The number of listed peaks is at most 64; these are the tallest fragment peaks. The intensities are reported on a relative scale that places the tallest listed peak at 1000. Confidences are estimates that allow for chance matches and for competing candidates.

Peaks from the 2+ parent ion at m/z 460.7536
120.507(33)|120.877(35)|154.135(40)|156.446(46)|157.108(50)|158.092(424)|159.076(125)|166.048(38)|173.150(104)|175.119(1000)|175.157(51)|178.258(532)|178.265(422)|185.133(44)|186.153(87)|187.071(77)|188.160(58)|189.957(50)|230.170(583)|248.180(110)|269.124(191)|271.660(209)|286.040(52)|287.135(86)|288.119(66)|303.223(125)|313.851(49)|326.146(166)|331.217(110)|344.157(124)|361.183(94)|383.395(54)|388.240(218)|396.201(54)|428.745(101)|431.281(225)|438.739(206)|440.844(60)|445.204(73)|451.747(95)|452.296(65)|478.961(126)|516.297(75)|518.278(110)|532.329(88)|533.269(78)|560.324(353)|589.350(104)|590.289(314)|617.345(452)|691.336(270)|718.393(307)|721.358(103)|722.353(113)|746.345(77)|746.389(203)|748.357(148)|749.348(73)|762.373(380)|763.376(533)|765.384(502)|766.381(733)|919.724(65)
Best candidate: [TMT6plex]-TGATGER 95%
Elemental formula: C34[13C]4H66N11[15N]O14; Theoretical neutral mass: 919.4926 Da; Precursor error: +0.1 ppm; Matched intensity: 45%; Backbone bonds with an ion: 5 of 6; Precursor neutral mass: 919.493 Da; Stretches of unproven order: A3-T4
Peak assignments:
m/z 157.108: y(1)-H2O
m/z 158.092: y(1)-NH3
m/z 175.119: y(1)
m/z 230.170: tag ion
m/z 287.135: y(2)-NH3
m/z 288.119: int TGE
m/z 303.223: a(1)
m/z 331.217: b(1)
m/z 344.157: y(3)-NH3
m/z 361.183: y(3)
m/z 388.240: b(2)
m/z 431.281: a(3)
m/z 445.204: y(4)-NH3
m/z 451.747: prec-H2O²⁺
m/z 532.329: a(4)
m/z 533.269: y(5)
m/z 560.324: b(4)
m/z 589.350: a(5)
m/z 590.289: y(6)
m/z 617.345: b(5)
m/z 718.393: a(6)
m/z 746.389: b(6)

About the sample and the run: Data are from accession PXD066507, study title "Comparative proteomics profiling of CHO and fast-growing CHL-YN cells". The biological material was derived from Cricetulus griseus. Conditions of this sample: tmt channels: CHO-K1-IgG cells, CHL-YN-IgG cells, lung tissue (triplicates); fraction: 12. The digestion used trypsin. Spectra were acquired by HCD fragmentation; the instrument was Orbitrap Fusion Lumos.